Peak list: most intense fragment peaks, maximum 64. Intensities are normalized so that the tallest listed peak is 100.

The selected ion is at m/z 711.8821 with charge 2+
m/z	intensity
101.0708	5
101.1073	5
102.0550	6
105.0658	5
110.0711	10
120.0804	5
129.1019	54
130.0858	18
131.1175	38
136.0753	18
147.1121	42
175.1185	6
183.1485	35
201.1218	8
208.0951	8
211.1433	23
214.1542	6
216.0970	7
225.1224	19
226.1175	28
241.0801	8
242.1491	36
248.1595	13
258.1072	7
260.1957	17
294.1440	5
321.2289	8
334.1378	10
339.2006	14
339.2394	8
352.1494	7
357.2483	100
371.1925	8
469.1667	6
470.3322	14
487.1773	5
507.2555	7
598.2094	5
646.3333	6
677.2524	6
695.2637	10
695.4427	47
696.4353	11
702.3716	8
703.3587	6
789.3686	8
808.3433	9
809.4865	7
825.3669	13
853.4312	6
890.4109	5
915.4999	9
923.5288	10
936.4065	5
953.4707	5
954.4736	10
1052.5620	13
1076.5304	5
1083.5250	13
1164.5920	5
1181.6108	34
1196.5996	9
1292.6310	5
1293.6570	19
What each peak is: y1 +K = 147.1121, y2 +L = 260.1957, y3 +P = 357.2483, y4 +I = 470.3322, y6 +PQ = 695.4427, y7 +N = 809.4865, y8 +N = 923.5288, y9 +E = 1052.5620, y10 +E = 1181.6108, b2 +LQ = 242.1491, b3 +E = 371.1925, b7 = 825.3669, y1-18 = 129.1019, y1-17 = 130.0858, y3-18 = 339.2394, y10-17 = 1164.5920, y11-18^2 = 646.3333, b2-17 = 225.1224, b7-17 = 808.3433, b8-17 = 936.4065, a2 = 214.1542, IP-28 internal = 183.1485, IP internal = 211.1433, PQ internal = 226.1175, QE internal = 258.1072, PQI internal = 339.2006, EENN internal = 487.1773, imm Q = 101.0708, imm K = 101.1073, imm E = 102.0550
Top candidate: LQEENNPQIPLK
Confidence: 99%
Also possible: none found
PTMs: none | Calculated mass: 1421.7514 Da | Share of listed intensity explained: 66% | Cleavages seen: 10 of 11 | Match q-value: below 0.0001 | From protein: Large ribosomal subunit protein bL28m (MEDL_50776, A0A8S3TXT4) | Precursor neutral mass: 1421.750 Da | Residues whose order the peaks leave open: L1-Q2

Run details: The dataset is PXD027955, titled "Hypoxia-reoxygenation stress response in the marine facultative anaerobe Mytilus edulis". The analysed material came from Mytilus edulis. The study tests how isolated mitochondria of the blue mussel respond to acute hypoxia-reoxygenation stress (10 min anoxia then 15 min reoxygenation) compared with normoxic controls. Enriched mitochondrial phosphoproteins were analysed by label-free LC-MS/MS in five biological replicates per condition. The sample: material: digestive gland mitochondria; extract: phosphoprotein enrichment; treatment: hypoxia-reoxygenation (10 min anoxia, 15 min reoxygenation). Proteins were cut into peptides with trypsin. Instrument of acquisition: Q Exactive.